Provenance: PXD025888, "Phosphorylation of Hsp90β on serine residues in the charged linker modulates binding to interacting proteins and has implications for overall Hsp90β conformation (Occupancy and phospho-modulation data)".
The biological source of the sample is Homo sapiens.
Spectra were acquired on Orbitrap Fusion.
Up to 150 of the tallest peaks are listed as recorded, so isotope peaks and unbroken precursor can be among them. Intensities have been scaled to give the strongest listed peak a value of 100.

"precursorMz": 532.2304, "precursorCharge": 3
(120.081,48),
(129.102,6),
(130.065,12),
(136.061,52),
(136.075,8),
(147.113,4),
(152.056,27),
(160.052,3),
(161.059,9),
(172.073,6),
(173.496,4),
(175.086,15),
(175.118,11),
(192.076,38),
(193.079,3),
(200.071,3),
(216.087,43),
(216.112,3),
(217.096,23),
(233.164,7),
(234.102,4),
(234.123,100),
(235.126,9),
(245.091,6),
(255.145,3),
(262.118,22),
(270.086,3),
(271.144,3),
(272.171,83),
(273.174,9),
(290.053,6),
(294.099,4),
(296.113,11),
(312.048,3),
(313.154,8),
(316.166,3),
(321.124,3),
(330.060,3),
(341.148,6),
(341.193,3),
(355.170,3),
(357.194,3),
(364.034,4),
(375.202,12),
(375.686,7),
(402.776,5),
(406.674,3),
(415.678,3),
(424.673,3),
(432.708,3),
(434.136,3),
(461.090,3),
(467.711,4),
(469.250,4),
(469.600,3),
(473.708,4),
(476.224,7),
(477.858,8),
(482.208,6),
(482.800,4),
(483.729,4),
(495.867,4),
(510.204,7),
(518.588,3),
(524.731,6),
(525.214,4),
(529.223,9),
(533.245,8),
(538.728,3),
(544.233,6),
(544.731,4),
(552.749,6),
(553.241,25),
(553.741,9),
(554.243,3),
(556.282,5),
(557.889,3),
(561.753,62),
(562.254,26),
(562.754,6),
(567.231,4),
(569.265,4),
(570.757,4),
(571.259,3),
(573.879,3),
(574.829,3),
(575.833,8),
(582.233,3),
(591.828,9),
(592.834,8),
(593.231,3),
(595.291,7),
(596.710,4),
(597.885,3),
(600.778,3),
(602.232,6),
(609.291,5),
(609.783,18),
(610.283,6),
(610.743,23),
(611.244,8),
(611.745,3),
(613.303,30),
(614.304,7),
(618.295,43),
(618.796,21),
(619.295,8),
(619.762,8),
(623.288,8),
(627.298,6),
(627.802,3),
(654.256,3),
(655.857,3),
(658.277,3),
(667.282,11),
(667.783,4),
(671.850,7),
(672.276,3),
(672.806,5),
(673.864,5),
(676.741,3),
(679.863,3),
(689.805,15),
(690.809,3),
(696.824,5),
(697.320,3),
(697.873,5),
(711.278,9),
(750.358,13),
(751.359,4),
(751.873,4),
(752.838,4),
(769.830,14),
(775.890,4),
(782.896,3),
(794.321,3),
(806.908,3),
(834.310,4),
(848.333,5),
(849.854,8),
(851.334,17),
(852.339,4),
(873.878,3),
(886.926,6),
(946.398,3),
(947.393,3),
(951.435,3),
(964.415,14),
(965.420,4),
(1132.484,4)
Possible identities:
  NFIGNSNHGSQS(+79.97)PR: 98%
Chemical formula: C62H96N23O25P
Precursor error: +0.5 ppm
Share of listed intensity explained: 47%
Protein match: Histone-lysine N-methyltransferase MECOM (MECOM, Q03112)
Location: 1028-1041
Observed mass: 1593.669 Da
What each peak is: imm(F) 120.081 | int. GN 172.073 | y1 175.118 | a2 234.123 | a2+i 235.126 | b2-NH3 245.091 | y2-NH3 255.145 | b2 262.118 | y2 272.171 | y2+i 273.174 | y3-H3PO4 341.193 | b3-H2O 357.194 | b3 375.202 | y7-H3PO4(2+) 375.686 | y7(2+) 424.673 | y8-H3PO4(2+) 432.708 | y4-H3PO4 469.250 | y9-H3PO4(2+) 476.224 | y9(2+) 525.214 | y5-H3PO4 556.282 | y11-H3PO4(2+) 561.753 | y11-H3PO4(2+)+i 562.254 | y11-H3PO4(2+)+2i 562.754 | y4 567.231 | y10(2+) 582.233 | y11-NH3(2+) 602.232 | y11(2+) 610.743 | y11(2+)+i 611.244 | y11(2+)+2i 611.745 | y6-H3PO4 613.303 | y6-H3PO4+i 614.304 | y12-H3PO4(2+) 618.295 | y12-H3PO4(2+)+i 618.796 | y12-H3PO4(2+)+2i 619.295 | y5 654.256 | y12-H2O(2+) 658.277 | y12(2+) 667.282 | y12(2+)+i 667.783 | y6 711.278 | y7-H3PO4 750.358 | y7-H3PO4+i 751.359 | y7 848.333 | y9-H3PO4 951.435